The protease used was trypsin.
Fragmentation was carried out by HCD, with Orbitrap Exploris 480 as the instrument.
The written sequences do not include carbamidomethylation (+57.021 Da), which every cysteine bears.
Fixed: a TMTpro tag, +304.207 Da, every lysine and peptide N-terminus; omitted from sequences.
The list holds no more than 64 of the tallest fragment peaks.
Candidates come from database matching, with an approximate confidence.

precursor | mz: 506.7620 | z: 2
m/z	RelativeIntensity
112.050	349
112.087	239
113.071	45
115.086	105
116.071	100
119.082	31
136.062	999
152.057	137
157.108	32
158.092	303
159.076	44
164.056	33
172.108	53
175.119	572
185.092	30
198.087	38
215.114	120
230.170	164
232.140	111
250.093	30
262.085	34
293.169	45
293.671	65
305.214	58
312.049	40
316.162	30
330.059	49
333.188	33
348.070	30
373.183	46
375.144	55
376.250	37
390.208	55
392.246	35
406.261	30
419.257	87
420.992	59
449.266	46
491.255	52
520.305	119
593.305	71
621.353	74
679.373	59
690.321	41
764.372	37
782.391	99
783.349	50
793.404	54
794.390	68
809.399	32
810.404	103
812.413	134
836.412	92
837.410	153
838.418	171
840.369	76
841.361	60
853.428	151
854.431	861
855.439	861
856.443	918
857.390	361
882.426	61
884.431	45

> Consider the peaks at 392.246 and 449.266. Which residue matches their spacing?
Taking the difference yields 57.020, in agreement with glycine (G), residue mass 57.021.

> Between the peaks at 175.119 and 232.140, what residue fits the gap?
The gap comes to 57.021. The residue that fits is glycine (G), residue mass 57.021.

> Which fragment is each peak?
175.119 y1, 232.140 y2, 392.246 b1, 449.266 b2, 520.305 b3, 621.353 b4, 157.108 y1-H2O, 158.092 y1-NH3, 215.114 y2-NH3, 375.144 y3-NH3, 112.087 imm R-NH3, 305.214 cleaved tag

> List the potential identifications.
SGATCGR (confidence 98%)